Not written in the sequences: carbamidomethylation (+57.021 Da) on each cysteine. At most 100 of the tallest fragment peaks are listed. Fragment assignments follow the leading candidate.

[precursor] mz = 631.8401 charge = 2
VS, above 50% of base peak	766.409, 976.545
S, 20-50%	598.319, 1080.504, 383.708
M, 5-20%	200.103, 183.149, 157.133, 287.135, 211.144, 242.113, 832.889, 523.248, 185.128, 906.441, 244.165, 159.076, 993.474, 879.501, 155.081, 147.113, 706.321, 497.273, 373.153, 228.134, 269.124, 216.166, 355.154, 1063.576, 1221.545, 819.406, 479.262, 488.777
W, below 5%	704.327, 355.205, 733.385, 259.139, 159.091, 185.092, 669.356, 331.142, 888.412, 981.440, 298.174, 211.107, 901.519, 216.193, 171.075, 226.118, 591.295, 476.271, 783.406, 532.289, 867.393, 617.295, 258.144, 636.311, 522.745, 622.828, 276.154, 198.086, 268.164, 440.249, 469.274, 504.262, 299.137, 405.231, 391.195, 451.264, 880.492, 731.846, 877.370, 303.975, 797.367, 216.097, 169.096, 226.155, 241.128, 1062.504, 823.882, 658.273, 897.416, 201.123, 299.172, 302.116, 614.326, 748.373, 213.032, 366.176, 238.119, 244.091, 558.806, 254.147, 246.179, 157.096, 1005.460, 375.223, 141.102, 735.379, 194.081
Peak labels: 147.113 y1 +K, 244.165 y2 +P, 598.319 y5 +PQE, 669.356 y6 +A, 766.409 y7 +P, 383.708 y7++, 879.501 y8 +L, 440.249 y8++, 976.545 y9 +P, 488.777 y9++, 1063.576 y10 +S, 532.289 y10++, 200.103 b3 +GAA, 287.135 b4 +S, 497.273 b6 +PL, 226.155 y2-H2O, 558.806 y11-H2O++, 269.124 b4-H2O, 366.176 b5-H2O, 479.262 b6-H2O, 259.139 a4, 469.274 a6, 622.828 precursor-H2O++, 141.102 int. PA-CO, 157.096 int. SP-CO, 159.076 int. AS, 169.096 int. PA, 183.149 int. PL-CO, 185.092 int. SP, 211.144 int. PL, 226.118 int. PQ, 298.174 int. SPL, 523.248 int. PAPQE
Suggested sequence: GAASPLPAPQEPK (prob. 99%)
Modifications: none | Formula: C56H91N15O18 | Cleavages seen: 8 of 12 | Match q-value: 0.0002 | Source protein: Protein disulfide-isomerase TMX3 (TMX3, A0AAF6DLF6) | Species: Bos taurus | Precursor neutral mass: 1261.666 Da | Residues whose order the peaks leave open: G1-A3, P9-E11
Probably co-isolated: QASEQNWANYSAEQNR (3+, m/z 632.61): 617.295 y5, 704.327 y6, 867.393 y7, 981.440 y8

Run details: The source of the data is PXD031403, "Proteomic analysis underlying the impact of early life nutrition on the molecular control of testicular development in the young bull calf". Sample species: Bos taurus. Sample details: material: testes parenchyma. Digestion protease: trypsin. Instrument: Q Exactive (fragmentation by HCD).